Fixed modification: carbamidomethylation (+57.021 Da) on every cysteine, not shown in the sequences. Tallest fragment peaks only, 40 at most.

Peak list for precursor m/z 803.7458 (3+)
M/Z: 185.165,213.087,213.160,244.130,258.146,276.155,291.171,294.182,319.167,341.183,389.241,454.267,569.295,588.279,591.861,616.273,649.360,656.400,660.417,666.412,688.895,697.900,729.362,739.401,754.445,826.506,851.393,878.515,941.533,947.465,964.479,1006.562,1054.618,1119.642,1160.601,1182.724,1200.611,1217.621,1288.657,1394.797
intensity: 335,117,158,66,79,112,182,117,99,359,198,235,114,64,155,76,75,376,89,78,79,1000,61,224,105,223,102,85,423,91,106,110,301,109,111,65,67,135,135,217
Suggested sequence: AFNVDIIGTYAQTELGHGTFVR (low, 60%); anything else (low, 40%)
Observed mass: 2408.216 Da
Fragment matches: [(1160.601, "y21-H2O²⁺")]
Likely interfering peptide: SLYDHIAFPGVIFK (2+), giving y2 294.182, b5 616.273, b6 729.362, y8 878.515, b8 947.465, b11 1200.611

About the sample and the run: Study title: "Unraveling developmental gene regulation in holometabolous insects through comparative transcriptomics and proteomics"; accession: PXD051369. Source organism: Bombyx mori. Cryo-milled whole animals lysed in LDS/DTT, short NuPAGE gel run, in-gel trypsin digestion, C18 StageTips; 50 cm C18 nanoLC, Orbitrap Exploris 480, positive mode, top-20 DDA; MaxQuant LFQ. Recorded for this sample: material: whole animal; time: pupa, day 3 post-pupation; stage: pupa. Enzyme: trypsin. Data were collected with HCD fragmentation on Orbitrap Exploris 480.